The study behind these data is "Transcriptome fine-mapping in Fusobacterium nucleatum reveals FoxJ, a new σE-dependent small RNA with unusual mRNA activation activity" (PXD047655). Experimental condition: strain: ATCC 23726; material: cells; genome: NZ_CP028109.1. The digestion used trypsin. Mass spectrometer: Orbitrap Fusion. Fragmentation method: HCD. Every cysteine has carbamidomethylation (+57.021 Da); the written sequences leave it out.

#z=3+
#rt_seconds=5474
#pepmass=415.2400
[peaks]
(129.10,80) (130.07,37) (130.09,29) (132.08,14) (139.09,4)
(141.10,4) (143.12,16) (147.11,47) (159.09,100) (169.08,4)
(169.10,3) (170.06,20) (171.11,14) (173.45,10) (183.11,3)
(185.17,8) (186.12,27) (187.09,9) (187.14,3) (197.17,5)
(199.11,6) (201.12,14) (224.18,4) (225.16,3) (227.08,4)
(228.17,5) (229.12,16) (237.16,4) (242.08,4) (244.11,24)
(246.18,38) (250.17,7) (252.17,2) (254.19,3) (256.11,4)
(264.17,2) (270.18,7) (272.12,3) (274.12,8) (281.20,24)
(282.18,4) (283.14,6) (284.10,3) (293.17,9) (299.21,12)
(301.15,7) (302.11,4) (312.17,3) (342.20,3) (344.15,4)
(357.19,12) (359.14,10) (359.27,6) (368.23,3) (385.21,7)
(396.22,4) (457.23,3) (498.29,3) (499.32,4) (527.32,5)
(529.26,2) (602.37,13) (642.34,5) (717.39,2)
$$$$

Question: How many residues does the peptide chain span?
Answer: Peptide length = 11 residues.

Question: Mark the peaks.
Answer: 147.11 (y1), 246.18 (y2), 359.27 (y3), 602.37 (y5), 717.39 (y6), 186.12 (b2), 299.21 (b3), 527.32 (b5), 642.34 (b6), 129.10 (y1-H2O), 130.09 (y1-NH3), 228.17 (y2-H2O), 293.17 (y5-NH3++), 169.10 (b2-NH3), 281.20 (b3-H2O), 282.18 (b3-NH3), 141.10 (b3-H2O++), 396.22 (b4-H2O), 199.11 (b4-NH3++), 499.32 (a5), 143.12 (internal GL-CO), 171.11 (internal GL), 201.12 (internal LD-CO), 229.12 (internal LD), 244.11 (internal WG), 270.18 (internal GLV), 274.12 (internal DW-CO), 302.11 (internal DW), 342.20 (internal LDL), 344.15 (internal DLD), 357.19 (internal WGL), 359.14 (internal DWG), 457.23 (internal LDLD), 159.09 (immonium W)

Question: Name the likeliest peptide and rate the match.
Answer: {"GKLDLDWGLVK": 0.99}

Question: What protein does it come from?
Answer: Lysine 5,6-aminomutase alpha subunit (FN1863, Q8RHX7), residues 2 to 12.

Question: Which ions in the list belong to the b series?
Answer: b2, b3, b5 and b6.

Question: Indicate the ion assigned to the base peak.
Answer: That peak, m/z 159.09, is immonium W: the immonium ion of tryptophan.

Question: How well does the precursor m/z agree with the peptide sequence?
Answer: Calculated m/z 415.2397 implies an error of +0.8 ppm.